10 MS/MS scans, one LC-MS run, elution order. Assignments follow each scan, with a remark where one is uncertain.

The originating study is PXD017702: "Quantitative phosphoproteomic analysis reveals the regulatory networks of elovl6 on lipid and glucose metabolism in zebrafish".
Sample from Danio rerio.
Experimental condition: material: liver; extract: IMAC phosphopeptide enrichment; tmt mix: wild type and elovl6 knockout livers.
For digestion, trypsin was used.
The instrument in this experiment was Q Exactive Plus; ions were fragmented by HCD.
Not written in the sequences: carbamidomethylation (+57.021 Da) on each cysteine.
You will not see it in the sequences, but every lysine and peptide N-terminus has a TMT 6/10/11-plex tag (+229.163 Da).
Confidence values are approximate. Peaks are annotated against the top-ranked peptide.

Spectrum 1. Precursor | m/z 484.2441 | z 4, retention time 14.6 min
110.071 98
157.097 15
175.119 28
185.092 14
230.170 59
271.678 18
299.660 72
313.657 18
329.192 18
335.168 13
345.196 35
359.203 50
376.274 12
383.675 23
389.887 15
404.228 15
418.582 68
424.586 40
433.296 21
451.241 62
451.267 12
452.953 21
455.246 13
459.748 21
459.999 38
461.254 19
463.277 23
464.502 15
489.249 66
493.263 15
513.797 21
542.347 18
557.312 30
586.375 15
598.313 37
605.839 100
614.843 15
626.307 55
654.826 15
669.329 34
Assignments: 605.839 y10-H3PO4++, 110.071 imm H, 489.249 b3, 230.170 tag ion, 626.307 b4, 359.203 y3, 459.999 precursor-H3PO4++++ iso1, 598.313 a4, 345.196 b1, 669.329 y7-H3PO4, 557.312 y9-H3PO4++, 175.119 y1, 459.748 precursor-H3PO4++++, 513.797 y8-H3PO4++, 461.254 a3, 542.347 int(PSK), 313.657 b4++, 157.097 int(PS-CO), 389.887 b7+++, 654.826 y10++, 185.092 int(PS), 335.168 y7-H3PO4++
Assignment: N(+0.98)GSHPSKPS(+79.97)GSPSR, 80%

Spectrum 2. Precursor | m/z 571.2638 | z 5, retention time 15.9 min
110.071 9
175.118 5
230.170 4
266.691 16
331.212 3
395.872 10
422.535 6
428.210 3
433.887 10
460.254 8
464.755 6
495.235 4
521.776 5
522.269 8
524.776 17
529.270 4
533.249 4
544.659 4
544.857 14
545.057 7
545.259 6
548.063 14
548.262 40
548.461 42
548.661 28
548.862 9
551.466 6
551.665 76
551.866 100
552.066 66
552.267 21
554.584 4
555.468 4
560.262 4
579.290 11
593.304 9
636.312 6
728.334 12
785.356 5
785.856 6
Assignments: 551.866 precursor-H3PO4^5 iso1, 551.665 precursor-H3PO4^5, 552.066 precursor-H3PO4^5 iso2, 552.267 precursor-H3PO4^5 iso3, 524.776 y6++, 266.691 y2++, 728.334 b11-H3PO4++, 579.290 b8++, 433.887 y8+++, 395.872 y7+++, 110.071 imm H, 593.304 y7++, 522.269 b7++, 460.254 y5++, 464.755 b6++, 636.312 b9++, 785.856 b12-H3PO4++ iso1, 175.118 y1, 785.356 b12-H3PO4++, 230.170 tag ion, 331.212 y3++
Assignment: LRAENDN(+0.98)NNS(+79.97)DNHEEEEKR, 40%; else LRAENDNN(+0.98)NS(+79.97)DNHEEEEKR, 35%; else LRAENDNNN(+0.98)S(+79.97)DNHEEEEKR, 10%
Taxon: Danio rerio

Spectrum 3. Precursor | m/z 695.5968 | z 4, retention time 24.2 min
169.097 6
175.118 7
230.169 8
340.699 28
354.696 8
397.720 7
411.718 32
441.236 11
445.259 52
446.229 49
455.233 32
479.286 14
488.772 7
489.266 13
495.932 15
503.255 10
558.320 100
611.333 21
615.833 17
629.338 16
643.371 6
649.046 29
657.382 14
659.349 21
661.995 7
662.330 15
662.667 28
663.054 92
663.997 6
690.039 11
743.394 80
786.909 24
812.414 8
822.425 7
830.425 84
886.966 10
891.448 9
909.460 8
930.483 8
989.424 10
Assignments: 558.320 y9++, 830.425 y15++, 743.394 y13++, 445.259 b2, 786.909 y14++, 611.333 b4-H3PO4, 659.349 y11++, 615.833 y10++, 495.932 y13+++, 479.286 y7++, 989.424 b7-H2O, 886.966 y16++, 503.255 y5, 930.483 y17++, 909.460 b7-H3PO4, 230.169 tag ion, 822.425 b6-H3PO4, 175.118 y1, 169.097 int(PA)
Assignment: SQPS(+79.97)PNSISSPASN(+0.98)SAPKPSSGR, 90%
Mass error: -0.4 ppm | Intensity explained: 54% | Taxon: Danio rerio | Stretches of unproven order: S1-Q2, P3-N6, P11-A12, S15-A16, P17-K18, P19-G22

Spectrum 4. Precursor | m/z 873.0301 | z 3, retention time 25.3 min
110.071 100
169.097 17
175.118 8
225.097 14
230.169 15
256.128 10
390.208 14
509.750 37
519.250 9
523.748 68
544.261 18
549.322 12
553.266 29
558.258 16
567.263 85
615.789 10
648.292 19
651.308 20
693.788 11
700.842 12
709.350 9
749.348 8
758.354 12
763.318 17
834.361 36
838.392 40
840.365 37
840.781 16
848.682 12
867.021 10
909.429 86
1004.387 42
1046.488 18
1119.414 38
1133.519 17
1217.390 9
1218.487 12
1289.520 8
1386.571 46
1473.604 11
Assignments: 110.071 imm H, 909.429 b6, 567.263 b8++, 523.748 b7++, 1386.571 y14-H3PO4, 1004.387 y10-H3PO4, 838.392 b5, 1119.414 y11-H3PO4, 840.365 precursor-H3PO4+++, 651.308 b10++, 648.292 y6, 1046.488 b7, 169.097 int(PA), 1133.519 b8, 763.318 y7, 558.258 b8-H2O++, 230.169 tag ion, 390.208 y4, 225.097 int(HS), 758.354 b12++, 700.842 b11++, 1218.487 y12-H3PO4, 549.322 b3, 1473.604 y15-H3PO4, 693.788 y14-H3PO4++, 256.128 int(SPA), 867.021 precursor-H2O+++, 615.789 b9++, 1217.390 y11, 709.350 b4, 519.250 y5, 1289.520 y13-H3PO4, 749.348 b12-H2O++, 175.118 y1
Assignment: TAFCEAHSPAVN(+0.98)GS(+79.97)DDEETGGR, 90%
Mass error: +1.8 ppm | Intensity explained: 85% | Taxon: Danio rerio | Stretches of unproven order: T1-F3, G13-D15, T19-G21

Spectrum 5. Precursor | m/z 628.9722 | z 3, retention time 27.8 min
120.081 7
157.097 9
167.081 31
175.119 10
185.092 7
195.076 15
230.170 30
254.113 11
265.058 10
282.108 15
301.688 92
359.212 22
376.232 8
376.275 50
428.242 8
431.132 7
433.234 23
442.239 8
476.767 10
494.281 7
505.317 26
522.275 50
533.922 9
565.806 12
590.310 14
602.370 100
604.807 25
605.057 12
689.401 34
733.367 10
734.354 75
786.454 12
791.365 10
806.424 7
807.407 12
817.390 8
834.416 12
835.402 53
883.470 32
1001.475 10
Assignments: 602.370 y3, 301.688 y3++, 734.354 b4, 835.402 b5, 376.275 y1, 522.275 b2, 689.401 y4, 167.081 int(PS-H2O), 230.170 tag ion, 505.317 y2, 359.212 b1, 786.454 y5, 807.407 a5, 265.058 int(PS(+79.97)), 1001.475 b7-H3PO4, 476.767 y7-H3PO4++, 157.097 int(PS-CO), 817.390 b5-H2O, 428.242 y6-H3PO4++, 494.281 a2, 185.092 int(PS)
Assignment: EYPN(+0.98)TPS(+79.97)PSPEK, 90%
Mass error: -0.6 ppm | Intensity explained: 73% | Taxon: Danio rerio | Stretches of unproven order: P3-N4, P6-S7

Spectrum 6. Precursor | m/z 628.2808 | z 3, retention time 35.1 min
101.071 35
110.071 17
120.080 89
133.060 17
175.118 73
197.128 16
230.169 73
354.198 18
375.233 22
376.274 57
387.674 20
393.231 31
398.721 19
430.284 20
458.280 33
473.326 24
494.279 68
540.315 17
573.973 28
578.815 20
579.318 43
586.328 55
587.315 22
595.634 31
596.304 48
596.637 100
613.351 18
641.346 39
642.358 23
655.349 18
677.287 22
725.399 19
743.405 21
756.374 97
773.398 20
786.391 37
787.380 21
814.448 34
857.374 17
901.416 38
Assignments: 756.374 b4, 120.080 imm F, 175.118 y1, 230.169 tag ion, 494.279 b2, 586.328 y5, 641.346 b3, 901.416 y8-H3PO4, 786.391 y7-H3PO4, 101.071 imm Q, 393.231 b1, 375.233 y3, 613.351 a3, 655.349 y6-H3PO4
Assignment: YTFDQN(+0.98)MS(+79.97)PNTVR, 85%
Mass error: +1.8 ppm | Intensity explained: 49% | Taxon: Danio rerio | Stretches of unproven order: Q5-S8, P9-N10, T11-V12

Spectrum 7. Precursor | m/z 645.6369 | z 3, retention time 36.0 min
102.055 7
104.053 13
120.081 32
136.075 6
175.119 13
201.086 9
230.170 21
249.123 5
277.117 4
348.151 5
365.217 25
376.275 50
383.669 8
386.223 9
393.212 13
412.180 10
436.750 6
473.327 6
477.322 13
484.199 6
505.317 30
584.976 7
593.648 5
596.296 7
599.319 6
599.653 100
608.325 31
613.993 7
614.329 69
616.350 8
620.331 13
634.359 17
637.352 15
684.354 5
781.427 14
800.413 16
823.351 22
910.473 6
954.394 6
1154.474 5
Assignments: 376.275 y1, 120.081 imm F, 505.317 y2, 823.351 b6, 230.170 tag ion, 634.359 y3, 781.427 y4, 104.053 imm M, 386.223 b2-H3PO4, 616.350 y3-H2O, 102.055 imm E, 484.199 b2, 954.394 b7, 910.473 y5, 1154.474 b9
Assignment: SS(+79.97)PNAGMAEFQ(+0.98)EK, 85%
Mass error: -0.5 ppm | Intensity explained: 38% | Taxon: Danio rerio | Stretches of unproven order: S1-S2, P3-G6

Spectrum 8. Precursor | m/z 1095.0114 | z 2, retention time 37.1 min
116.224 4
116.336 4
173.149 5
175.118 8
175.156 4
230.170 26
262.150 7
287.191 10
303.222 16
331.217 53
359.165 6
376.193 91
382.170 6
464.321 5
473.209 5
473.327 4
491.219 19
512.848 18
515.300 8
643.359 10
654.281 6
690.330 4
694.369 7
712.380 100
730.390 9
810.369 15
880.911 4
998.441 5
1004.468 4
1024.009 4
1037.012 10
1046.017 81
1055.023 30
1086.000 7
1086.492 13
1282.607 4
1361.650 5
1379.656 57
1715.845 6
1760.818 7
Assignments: 712.380 b5-H3PO4, 376.193 y3, 1046.017 precursor-H3PO4++, 331.217 b1, 230.170 tag ion, 491.219 y4, 303.222 a1, 643.359 b4, 175.118 y1, 515.300 b3, 1760.818 y16-H3PO4, 262.150 y2, 1086.000 precursor-H2O++, 1715.845 b14-H3PO4, 359.165 y3-NH3, 654.281 y5, 473.209 y4-H2O, 880.911 y16-H3PO4++, 690.330 y12++, 1004.468 b7, 1282.607 y11
Assignment: TPSQS(+79.97)PPVFEGVYN(+0.98)NSR, 90%
Mass error: +1.9 ppm | Intensity explained: 69% | Taxon: Danio rerio | Stretches of unproven order: P2-S3, V8-V12

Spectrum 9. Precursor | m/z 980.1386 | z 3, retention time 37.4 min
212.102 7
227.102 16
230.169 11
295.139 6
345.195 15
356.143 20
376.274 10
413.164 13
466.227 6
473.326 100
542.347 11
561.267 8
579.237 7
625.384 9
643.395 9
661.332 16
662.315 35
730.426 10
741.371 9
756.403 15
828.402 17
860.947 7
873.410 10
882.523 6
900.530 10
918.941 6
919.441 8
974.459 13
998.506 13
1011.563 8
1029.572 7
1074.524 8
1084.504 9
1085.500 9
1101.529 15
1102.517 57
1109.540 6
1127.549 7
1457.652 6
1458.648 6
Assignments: 473.326 y2, 1102.517 b8, 662.315 b4, 356.143 int(PEE), 828.402 y5, 227.102 int(PE), 345.195 b1, 998.506 y7, 974.459 b7, 413.164 int(PEEG), 230.169 tag ion, 542.347 y3-H3PO4, 730.426 y5-H3PO4, 873.410 b6, 376.274 y1, 900.530 y7-H3PO4, 1085.500 b8-H2O iso1, 1084.504 b8-H2O, 741.371 y4, 643.395 y4-H3PO4, 919.441 y15++ iso1, 1074.524 a8, 561.267 b3, 1029.572 y8-H3PO4, 1127.549 y8, 212.102 int(PN), 918.941 y15++, 1458.648 b11 iso1, 1457.652 b11, 1109.540 y8-H2O
Assignment: N(+0.98)SETPNTQPEEGPSIEGLSTS(+79.97)PK, 90%
Mass error: +1.4 ppm | Intensity explained: 83% | Taxon: Danio rerio | Stretches of unproven order: S2-E3, P5-N6, P9-E11, G12-I15, G17-L18, T20-S21

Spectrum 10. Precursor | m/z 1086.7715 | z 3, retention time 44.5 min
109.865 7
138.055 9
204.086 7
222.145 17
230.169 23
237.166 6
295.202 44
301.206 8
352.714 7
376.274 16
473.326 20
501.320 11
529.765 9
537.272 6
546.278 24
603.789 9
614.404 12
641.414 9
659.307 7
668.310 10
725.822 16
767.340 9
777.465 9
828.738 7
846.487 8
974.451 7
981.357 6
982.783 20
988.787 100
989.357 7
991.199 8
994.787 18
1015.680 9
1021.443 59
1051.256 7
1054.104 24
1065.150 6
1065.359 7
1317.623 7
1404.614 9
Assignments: 295.202 y3++, 546.278 y7++, 1054.104 precursor-H3PO4+++, 230.169 tag ion, 473.326 a3, 725.822 y10++, 614.404 b4, 501.320 b3, 668.310 y9++, 603.789 y8++, 777.465 b5, 767.340 y11-H3PO4++, 301.206 b1, 846.487 b6-H3PO4, 659.307 y9-H2O++, 352.714 y4++, 537.272 y7-H2O++
Assignment: ATVLYS(+79.97)ES(+79.97)EEET(+79.97)DEDEEEDKGR, 95%
Mass error: +1.8 ppm | Intensity explained: 41% | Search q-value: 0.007 | Taxon: Danio rerio | Stretches of unproven order: T2-V3, S6-T12, K20-R22